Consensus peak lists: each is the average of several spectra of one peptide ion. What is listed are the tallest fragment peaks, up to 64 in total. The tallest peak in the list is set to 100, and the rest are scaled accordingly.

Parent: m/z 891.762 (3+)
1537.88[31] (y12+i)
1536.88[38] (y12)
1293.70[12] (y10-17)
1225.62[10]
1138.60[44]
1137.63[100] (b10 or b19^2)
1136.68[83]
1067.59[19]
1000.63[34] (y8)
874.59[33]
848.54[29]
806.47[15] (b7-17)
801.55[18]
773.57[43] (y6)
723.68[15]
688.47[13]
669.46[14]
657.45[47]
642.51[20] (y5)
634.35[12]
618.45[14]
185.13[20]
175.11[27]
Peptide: HIQNNSEDQAPEFYNIMLERPK, toss-up

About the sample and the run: The biological material was derived from Zea mays. The experiment used HCD for fragmentation. Fragment tolerance: 0.5 m/z.